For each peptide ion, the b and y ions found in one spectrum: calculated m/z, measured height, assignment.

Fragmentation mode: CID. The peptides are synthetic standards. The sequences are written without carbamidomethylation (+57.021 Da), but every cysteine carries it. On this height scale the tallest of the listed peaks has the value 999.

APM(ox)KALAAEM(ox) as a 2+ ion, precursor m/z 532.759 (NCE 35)
166.053	549	y1
169.097	30	b2
258.136	20	b5(2+)
295.096	290	y2
316.133	40	b3
350.197	30	b7(2+)
366.133	480	y3
375.197	20	y7(2+)
385.715	100	b8(2+)
437.170	689	y4
444.228	100	b4
448.714	170	y8(2+)
450.236	260	b9(2+)
497.241	999	y9(2+)
515.265	949	b5
550.254	140	y5
621.291	180	y6
628.349	759	b6
699.386	609	b7
749.386	150	y7
770.423	699	b8
896.422	120	y8
899.466	969	b9

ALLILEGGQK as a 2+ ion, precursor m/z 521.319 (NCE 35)
185.128	210	b2
275.171	20	y2
298.213	529	b3
332.193	70	y3
372.716	50	y7(2+)
389.214	340	y4
411.297	629	b4
429.258	400	y8(2+)
485.800	20	y9(2+)
631.341	999	y6
653.423	250	b6
710.445	50	b7
744.425	669	y7
767.466	30	b8
857.509	549	y8
895.525	100	b9

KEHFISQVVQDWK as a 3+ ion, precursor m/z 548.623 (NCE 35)
258.145	10	b2
288.642	40	y4(2+)
328.182	100	b5(2+)
333.192	509	y2
338.177	70	y5(2+)
371.698	80	b6(2+)
387.711	20	y6(2+)
395.204	70	b3
435.727	310	b7(2+)
448.219	110	y3
451.740	20	y7(2+)
485.261	639	b8(2+)
495.256	90	y8(2+)
534.795	170	b9(2+)
542.272	70	b4
576.278	230	y4
598.825	90	b10(2+)
625.332	30	y10(2+)
655.356	220	b5
656.338	999	b11(2+)
675.346	559	y5
693.862	40	y11(2+)
742.388	60	b6
749.378	90	b12(2+)
758.383	30	y12(2+)
774.414	320	y6
870.447	70	b7
902.473	40	y7
969.515	80	b8
989.505	80	y8
1068.584	20	b9

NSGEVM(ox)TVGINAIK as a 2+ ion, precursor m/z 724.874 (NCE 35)
259.104	40	b3
260.197	40	y2
331.234	40	y3
388.146	170	b4
445.277	350	y4
487.215	120	b5
531.305	40	y10(2+)
558.361	80	y5
595.826	170	y11(2+)
615.382	999	y6
624.337	120	y12(2+)
634.250	130	b6
667.853	120	y13(2+)
714.451	160	y7
735.298	10	b7
815.499	340	y8
834.366	240	b8
891.388	30	b9
962.534	569	y9
1004.472	170	b10
1061.602	380	y10
1118.515	50	b11
1189.552	90	b12
1190.645	100	y11
1247.666	100	y12
1302.636	130	b13

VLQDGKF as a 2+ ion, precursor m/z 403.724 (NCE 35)
166.086	70	y1
213.160	420	b2
297.648	120	y5(2+)
341.218	120	b3
351.203	80	y3
354.190	50	y6(2+)
456.245	60	b4
466.230	230	y4
513.267	10	b5
594.288	999	y5
641.362	110	b6
707.372	90	y6

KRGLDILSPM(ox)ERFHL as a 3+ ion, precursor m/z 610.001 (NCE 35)
228.158	19	b4(2+)
269.161	77	y2
285.203	58	b2
286.669	77	y4(2+)
342.225	96	b3
398.756	250	b7(2+)
416.229	154	y3
424.708	77	y6(2+)
442.272	307	b8(2+)
455.309	38	b4
473.234	999	y7(2+)
490.798	38	b9(2+)
516.750	692	y8(2+)
564.316	288	b10(2+)
570.336	634	b5
572.330	999	y4
573.292	288	y9(2+)
629.834	346	y10(2+)
683.420	250	b6
687.348	58	y11(2+)
701.373	173	y5
706.888	115	b12(2+)
743.890	38	y12(2+)
772.401	134	y13(2+)
780.422	423	b13(2+)
796.504	423	b7
848.408	576	y6
850.451	557	y14(2+)
883.536	327	b8
945.461	480	y7
1032.493	192	y8